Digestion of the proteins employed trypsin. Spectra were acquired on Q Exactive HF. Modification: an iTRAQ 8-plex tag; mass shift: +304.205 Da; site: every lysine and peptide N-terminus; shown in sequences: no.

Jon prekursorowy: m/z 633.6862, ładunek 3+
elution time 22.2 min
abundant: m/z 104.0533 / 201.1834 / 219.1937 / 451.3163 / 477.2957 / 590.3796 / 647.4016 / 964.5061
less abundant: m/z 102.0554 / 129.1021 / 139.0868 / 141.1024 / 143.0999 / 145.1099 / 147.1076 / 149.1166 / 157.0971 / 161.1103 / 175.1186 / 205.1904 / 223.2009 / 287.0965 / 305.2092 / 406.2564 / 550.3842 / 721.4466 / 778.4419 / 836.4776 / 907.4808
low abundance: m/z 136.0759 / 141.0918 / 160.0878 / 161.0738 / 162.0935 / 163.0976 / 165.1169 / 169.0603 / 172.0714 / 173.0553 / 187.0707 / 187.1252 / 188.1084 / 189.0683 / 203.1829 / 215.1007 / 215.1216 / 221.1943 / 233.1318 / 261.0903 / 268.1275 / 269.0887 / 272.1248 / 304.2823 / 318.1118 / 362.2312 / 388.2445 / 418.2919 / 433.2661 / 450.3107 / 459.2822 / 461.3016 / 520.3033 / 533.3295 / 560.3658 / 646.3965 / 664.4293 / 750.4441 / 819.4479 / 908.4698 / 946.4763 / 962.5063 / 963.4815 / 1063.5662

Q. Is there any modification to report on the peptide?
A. Modifications to report: none.

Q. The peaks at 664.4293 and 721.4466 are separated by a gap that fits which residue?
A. Spacing 57.0173 -> glycine (G), residue mass 57.0215.

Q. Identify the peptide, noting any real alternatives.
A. TALGMEGVDGNVK
Reliability: very high, 99%

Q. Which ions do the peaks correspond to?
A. 102.0554 (imm E) | 104.0533 (imm M) | 129.1021 (int GV-CO) | 157.0971 (int GV) | 161.0738 (int GM-CO) | 169.0603 (int EG-H2O) | 172.0714 (int GN) | 173.0553 (int DG) | 187.0707 (int EG) | 189.0683 (int GM) | 215.1007 (int VD) | 261.0903 (int ME) | 272.1248 (int GVD) | 287.0965 (int DGN) | 305.2092 (whole tag) | 318.1118 (int GME) | 406.2564 (b1) | 451.3163 (y1) | 459.2822 (b2-H2O) | 477.2957 (b2) | 550.3842 (y2) | 590.3796 (b3) | 647.4016 (b4) | 664.4293 (y3) | 721.4466 (y4) | 750.4441 (a5) | 778.4419 (b5) | 819.4479 (y5-NH3) | 836.4776 (y5) | 907.4808 (b6) | 964.5061 (b7) | 1063.5662 (b8)

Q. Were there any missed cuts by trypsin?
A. Zero missed sites.